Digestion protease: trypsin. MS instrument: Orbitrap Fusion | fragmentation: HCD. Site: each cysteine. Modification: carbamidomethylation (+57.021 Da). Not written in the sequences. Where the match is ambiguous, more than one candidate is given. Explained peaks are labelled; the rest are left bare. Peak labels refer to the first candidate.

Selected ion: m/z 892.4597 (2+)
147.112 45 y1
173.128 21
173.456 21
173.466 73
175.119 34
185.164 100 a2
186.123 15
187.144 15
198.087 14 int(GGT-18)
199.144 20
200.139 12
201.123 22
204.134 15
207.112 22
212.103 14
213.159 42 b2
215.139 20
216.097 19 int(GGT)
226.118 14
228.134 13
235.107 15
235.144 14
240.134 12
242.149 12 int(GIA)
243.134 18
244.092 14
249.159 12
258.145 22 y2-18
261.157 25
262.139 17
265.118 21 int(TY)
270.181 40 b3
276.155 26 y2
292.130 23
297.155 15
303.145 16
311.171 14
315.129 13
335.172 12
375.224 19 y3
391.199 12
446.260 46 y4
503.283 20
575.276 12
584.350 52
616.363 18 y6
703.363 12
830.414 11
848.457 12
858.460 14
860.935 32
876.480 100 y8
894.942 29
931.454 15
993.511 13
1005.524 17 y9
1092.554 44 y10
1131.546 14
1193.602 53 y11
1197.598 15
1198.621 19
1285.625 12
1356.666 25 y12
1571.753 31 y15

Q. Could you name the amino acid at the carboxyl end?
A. K = lysine.

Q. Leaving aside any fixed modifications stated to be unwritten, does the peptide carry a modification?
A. None to report.

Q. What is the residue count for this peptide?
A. Number of residues: 17.

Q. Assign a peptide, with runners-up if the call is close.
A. LVGGTYTSEPYGIAVEK
Estimated confidence: 99%

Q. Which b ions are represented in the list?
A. b2 and b3.